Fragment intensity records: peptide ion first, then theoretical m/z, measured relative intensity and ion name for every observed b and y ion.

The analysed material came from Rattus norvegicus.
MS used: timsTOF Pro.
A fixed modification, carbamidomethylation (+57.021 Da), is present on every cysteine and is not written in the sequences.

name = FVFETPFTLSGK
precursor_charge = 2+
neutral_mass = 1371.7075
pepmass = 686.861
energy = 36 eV
peak_mz              RelativeIntensity    label
204.134              252                  y2
291.166              999                  y3
505.298              778                  y5
624.303              547                  b5
652.366              389                  y6
749.419              715                  y7
850.467              536                  y8
979.509              652                  y9
1082.556             95                   b9
1126.578             778                  y10
1225.646             95                   y11
END

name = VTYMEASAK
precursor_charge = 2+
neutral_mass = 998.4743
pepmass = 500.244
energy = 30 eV
peak_mz              RelativeIntensity    label
505.262              457                  y5
636.302              503                  y6
695.307              465                  b6
799.365              999                  y7
900.413              380                  y8
END

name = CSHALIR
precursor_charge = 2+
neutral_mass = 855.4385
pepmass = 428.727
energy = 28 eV
peak_mz              RelativeIntensity    label
288.203              376                  y2
385.129              139                  b3
401.287              327                  y3
456.166              53                   b4
472.324              999                  y4
569.250              169                  b5
609.383              752                  y5
682.334              89                   b6
696.415              241                  y6
END